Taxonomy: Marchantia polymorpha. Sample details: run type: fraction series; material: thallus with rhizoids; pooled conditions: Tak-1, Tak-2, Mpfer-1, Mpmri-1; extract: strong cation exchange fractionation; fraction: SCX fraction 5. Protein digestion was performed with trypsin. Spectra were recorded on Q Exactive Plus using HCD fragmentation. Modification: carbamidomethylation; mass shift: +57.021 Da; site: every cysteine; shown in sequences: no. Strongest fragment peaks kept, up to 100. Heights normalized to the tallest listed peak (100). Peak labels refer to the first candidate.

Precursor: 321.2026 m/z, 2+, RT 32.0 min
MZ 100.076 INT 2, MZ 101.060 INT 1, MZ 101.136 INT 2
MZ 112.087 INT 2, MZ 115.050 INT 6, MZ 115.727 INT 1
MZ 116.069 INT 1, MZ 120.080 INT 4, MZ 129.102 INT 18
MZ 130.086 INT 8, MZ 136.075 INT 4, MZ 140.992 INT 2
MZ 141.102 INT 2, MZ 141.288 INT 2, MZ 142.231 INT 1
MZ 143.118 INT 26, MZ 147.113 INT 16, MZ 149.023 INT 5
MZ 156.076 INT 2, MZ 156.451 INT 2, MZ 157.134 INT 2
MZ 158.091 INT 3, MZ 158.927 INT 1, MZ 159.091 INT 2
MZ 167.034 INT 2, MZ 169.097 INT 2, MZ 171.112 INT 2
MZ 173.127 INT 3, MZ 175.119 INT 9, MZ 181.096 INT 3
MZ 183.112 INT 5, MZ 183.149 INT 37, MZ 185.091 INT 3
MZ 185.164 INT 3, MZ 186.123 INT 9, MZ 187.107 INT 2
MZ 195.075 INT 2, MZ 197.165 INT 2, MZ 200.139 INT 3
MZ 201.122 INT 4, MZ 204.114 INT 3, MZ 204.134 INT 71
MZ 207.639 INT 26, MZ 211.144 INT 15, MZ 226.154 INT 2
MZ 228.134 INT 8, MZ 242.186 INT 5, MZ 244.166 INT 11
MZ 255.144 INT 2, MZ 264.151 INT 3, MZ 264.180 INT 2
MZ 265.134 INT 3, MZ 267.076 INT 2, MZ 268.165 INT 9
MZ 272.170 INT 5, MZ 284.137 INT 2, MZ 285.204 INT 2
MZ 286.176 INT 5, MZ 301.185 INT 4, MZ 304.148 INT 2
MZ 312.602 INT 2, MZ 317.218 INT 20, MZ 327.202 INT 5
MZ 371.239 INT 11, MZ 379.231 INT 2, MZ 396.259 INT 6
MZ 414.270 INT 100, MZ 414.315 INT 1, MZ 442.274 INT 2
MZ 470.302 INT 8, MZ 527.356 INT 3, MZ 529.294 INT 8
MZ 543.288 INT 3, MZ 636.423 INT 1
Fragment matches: 147.113 = y1; 204.134 = y2; 317.218 = y3; 414.270 = y4; 207.639 = y4++; 527.356 = y5; 264.180 = y5++; 115.050 = b2; 228.134 = b3; 129.102 = y1-H2O; 130.086 = y1-NH3; 186.123 = y2-H2O; 187.107 = y2-NH3; 396.259 = y4-H2O; 200.139 = a3; 143.118 = internal GL-CO; 171.112 = internal GL; 183.149 = internal LP-CO; 211.144 = internal LP; 268.165 = internal GLP
Best hit: GGLPIGK
Confidence: 95%
PTMs: none
Molecular formula: C29H52N8O8
Theoretical neutral mass: 640.3908 Da
Precursor error: -0.3 ppm
Matched intensity: 69%
Backbone bonds with an ion: 5 of 6
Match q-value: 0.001
Measured neutral mass: 640.391 Da
Residues the ladder does not order: none